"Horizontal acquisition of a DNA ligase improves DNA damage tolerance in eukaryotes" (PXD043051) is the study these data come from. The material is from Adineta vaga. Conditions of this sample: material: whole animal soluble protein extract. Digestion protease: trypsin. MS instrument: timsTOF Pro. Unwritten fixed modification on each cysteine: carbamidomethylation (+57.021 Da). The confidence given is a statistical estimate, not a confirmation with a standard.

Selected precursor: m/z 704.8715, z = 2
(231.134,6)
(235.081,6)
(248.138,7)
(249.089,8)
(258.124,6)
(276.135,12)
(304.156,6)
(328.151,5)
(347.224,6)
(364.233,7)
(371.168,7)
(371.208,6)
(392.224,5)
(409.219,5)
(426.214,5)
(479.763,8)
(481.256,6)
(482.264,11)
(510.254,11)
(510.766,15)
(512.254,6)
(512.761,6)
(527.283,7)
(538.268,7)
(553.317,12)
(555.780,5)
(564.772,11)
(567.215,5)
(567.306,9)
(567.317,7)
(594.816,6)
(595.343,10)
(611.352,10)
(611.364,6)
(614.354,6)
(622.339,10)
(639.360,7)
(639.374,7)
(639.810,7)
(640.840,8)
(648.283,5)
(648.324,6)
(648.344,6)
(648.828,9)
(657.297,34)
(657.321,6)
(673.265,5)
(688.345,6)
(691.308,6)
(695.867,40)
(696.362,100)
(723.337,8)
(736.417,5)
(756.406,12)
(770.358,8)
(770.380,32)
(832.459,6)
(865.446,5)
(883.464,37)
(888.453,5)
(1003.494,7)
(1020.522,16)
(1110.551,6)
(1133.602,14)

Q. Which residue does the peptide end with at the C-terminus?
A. Arginine, R.

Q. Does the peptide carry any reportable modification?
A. No, there is none to report.

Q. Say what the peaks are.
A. 657.297 = y5, 770.380 = y6 +L, 883.464 = y7 +L, 1020.522 = y8 +H, 510.766 = y8^2+, 1133.602 = y9 +I, 567.306 = y9^2+, 640.840 = y10^2+ +F, 276.135 = b2 +QF, 639.360 = b5 +IHL, 865.446 = y7-18, 1003.494 = y8-17, 258.124 = b2-18, 371.208 = b3-18, 622.339 = b5-17, 479.763 = b8-18^2+, 248.138 = a2, 611.364 = a5, 695.867 = precursor-18^2+, 696.362 = precursor-17^2+, 364.233 = int. IHL

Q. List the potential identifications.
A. {"QFIHLLSHEER": "99%"}

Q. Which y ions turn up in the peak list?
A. y5, y6, y7, y8, y9 and y10.

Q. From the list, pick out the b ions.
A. b2 and b5.

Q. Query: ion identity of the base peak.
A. m/z 696.362 is precursor-17^2+: the whole peptide after loss of ammonia.